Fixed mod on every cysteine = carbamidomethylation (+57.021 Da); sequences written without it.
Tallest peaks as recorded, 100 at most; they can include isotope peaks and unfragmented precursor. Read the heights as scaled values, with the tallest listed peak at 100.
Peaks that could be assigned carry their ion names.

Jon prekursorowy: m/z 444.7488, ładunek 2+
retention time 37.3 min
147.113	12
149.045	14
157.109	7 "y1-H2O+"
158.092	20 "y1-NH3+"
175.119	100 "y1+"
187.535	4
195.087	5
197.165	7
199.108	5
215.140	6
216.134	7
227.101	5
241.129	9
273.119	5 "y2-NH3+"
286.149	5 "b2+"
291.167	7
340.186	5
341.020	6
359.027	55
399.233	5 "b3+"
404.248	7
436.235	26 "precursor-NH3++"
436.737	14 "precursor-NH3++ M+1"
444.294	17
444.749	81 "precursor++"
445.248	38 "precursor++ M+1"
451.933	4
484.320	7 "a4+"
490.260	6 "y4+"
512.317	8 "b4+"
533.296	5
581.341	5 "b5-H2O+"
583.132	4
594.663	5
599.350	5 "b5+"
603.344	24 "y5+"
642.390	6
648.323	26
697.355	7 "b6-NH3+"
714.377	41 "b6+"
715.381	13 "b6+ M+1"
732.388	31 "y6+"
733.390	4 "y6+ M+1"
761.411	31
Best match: REILSDR
Conf.: confident
Not ruled out: none close
Chemical formula: C36H65N13O13; Calculated monoisotopic mass: 887.4825 Da; Error: +0.6 ppm; Backbone bonds with an ion: 6 of 6; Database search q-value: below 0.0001; Species: Homo sapiens; Measured neutral mass: 887.483 Da

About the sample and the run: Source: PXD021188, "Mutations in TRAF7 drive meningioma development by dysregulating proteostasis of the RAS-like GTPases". The sample under study is from Homo sapiens. Cleaved with trypsin. Mass spectrometer: Q Exactive HF.